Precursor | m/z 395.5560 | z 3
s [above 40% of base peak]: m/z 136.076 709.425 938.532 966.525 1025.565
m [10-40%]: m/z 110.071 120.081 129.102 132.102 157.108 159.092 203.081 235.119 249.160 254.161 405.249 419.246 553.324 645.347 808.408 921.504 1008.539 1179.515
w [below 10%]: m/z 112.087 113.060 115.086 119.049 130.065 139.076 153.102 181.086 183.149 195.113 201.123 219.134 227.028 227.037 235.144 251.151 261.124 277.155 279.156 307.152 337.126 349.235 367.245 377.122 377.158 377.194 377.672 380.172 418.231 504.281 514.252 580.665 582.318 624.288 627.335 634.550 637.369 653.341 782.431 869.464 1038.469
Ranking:
- RPLWRQESL, 0.99
Share of listed intensity explained: 37%
Cleavages seen: 7 of 8
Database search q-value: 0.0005
Protein's organism: Homo sapiens
Precursor neutral mass: 1183.646 Da
Fragment assignments:
938.53,a7
966.53,b7
709.43,b5
132.10,y1
254.16,b2
419.25,b6²⁺
159.09,imm. W
553.32,b4
367.25,b3
201.12,y2-H2O
112.09,imm. R-NH3
349.24,b3-H2O
219.13,y2

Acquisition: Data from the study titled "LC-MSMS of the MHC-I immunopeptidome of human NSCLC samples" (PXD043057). Origin (species): Homo sapiens. Recorded for this sample: material: lung tumor tissue; clinical group: non-small cell lung carcinoma; extract: MHC class I immunoprecipitation (W6/32), eluted peptides. Data were acquired on peptides that had not been treated with a protease. For these measurements the instrument was orbitrap.